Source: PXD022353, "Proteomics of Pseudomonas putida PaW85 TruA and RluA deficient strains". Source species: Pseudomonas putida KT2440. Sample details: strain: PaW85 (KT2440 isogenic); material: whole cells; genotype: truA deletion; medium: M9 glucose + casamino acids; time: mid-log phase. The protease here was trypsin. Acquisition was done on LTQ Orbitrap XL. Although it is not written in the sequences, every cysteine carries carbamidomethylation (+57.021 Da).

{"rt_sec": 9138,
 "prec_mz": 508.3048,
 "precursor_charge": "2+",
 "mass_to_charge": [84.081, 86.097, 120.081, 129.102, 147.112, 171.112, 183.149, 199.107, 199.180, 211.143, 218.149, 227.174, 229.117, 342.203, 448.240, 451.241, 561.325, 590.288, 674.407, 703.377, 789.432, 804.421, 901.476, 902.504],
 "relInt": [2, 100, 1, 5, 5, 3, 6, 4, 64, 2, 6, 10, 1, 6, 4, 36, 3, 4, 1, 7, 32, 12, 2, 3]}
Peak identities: immonium L/I at 86.097, a_2 at 199.180, y_7 at 789.432, b_2 at 227.174, b_3 at 342.203, y_2 at 218.149, y_1 at 147.112, y_1-H2O at 129.102, y_4 at 448.240, y_5 at 561.325, immonium K-NH3 at 84.081, y_6 at 674.407, internal ID at 229.117
Ranking:
- LIDLLTEAK: 99%
PTMs: none
Formula: C46H82N10O15
Mass error: -1.0 ppm
Matched intensity: 75%
From protein: Arginine--tRNA ligase (argS, Q88CU1)
Location: 392-400
Species: Pseudomonas putida